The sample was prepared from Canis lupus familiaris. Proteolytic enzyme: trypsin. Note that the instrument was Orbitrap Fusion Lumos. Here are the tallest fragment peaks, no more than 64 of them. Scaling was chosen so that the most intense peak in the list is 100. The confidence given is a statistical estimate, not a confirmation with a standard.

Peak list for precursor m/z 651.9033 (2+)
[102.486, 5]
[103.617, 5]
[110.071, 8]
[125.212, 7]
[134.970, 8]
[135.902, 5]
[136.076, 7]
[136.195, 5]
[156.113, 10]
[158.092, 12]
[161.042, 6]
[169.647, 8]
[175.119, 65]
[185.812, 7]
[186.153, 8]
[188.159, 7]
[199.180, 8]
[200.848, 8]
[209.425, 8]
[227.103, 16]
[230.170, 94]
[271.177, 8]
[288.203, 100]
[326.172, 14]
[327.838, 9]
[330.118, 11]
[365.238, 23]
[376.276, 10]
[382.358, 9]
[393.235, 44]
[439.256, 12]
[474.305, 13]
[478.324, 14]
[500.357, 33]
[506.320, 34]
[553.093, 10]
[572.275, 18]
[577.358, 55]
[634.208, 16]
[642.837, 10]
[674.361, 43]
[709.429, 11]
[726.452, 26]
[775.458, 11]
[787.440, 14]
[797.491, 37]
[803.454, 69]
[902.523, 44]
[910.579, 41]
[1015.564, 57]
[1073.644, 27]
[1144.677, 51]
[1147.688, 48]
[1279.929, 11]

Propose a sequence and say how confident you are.
(tmt)-YIAPEVILR, 90% / (tmt)-YIAPEVLLR, 5%

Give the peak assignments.
136.08	immonium Y
158.09	y1-NH3
175.12	y1
227.10	internal-PE
230.17	whole tag
271.18	y2-NH3
288.20	y2
326.17	internal-PEV
365.24	a1
393.24	b1
439.26	internal-PEVI
478.32	a2
500.36	y4
506.32	b2
577.36	b3
709.43	y6-NH3
726.45	y6
775.46	a5
797.49	y7
803.45	b5
902.52	b6
910.58	y8

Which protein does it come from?
non-specific serine/threonine protein kinase (MAST4, A0A8I3NJ64), residues 783 to 791 (not unique: other genes encoding it, 11).